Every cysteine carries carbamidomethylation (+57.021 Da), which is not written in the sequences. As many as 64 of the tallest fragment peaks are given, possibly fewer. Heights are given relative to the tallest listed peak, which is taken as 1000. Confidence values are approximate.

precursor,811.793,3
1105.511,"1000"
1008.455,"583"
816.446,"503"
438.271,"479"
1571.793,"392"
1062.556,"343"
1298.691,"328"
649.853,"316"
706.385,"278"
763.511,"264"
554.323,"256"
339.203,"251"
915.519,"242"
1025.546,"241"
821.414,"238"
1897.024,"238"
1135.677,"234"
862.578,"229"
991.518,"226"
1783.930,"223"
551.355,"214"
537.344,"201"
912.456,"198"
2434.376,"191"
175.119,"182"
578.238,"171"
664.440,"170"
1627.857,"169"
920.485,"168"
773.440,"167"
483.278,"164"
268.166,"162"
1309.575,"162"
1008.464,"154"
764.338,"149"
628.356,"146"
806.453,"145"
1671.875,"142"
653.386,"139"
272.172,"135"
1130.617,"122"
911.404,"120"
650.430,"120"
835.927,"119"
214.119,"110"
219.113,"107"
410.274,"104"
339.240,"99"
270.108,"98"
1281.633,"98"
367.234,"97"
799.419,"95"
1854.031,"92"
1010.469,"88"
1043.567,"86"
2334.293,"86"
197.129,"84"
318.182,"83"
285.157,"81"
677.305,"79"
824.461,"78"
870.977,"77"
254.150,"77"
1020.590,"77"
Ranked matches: {"VPGLAVILVGTDPASQVYVAHK[Carbamyl]R": "90%"}
Calculated mass: 2432.3540 Da; Backbone bonds with an ion: 18 of 22; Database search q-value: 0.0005; Order not fixed by the main ion series: G10-D12, P13-A14, H21-K22
Fragment assignments: 175.12 y1 | 483.28 y3 | 554.32 y4 | 653.39 y5 | 816.45 y6 | 915.52 y7 | 1043.57 y8 | 1130.62 y9 | 1298.69 y11 | 649.85 y11^2+ | 1571.79 y14 | 835.93 y15^2+ | 1783.93 y16 | 1897.02 y17 | 2334.29 y22 | 197.13 b2 | 254.15 b3 | 367.23 b4 | 438.27 b5 | 537.34 b6 | 650.43 b7 | 763.51 b8 | 862.58 b9 | 1135.68 b12 | 799.42 y6-NH3 | 1025.55 y19-NH3^2+ | 339.24 a4 | 410.27 a5 | 268.17 int PGL | 339.20 int PGLA | 551.36 int PGLAVI

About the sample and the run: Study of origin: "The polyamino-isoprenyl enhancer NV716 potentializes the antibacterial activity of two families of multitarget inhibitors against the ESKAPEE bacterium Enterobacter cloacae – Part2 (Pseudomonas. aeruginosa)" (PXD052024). In terms of species, the sample is from Pseudomonas aeruginosa BWHPSA046. Recorded for this sample: strain: PAO1; material: total cell lysate; extract: streptavidin enrichment of desthiobiotin-clicked proteins. The peptides come from proteins digested with trypsin. Mass spectrometer: Q Exactive Plus. Peaks come from MaxQuant's processed lists, in which most multiply charged fragments are given as 1+.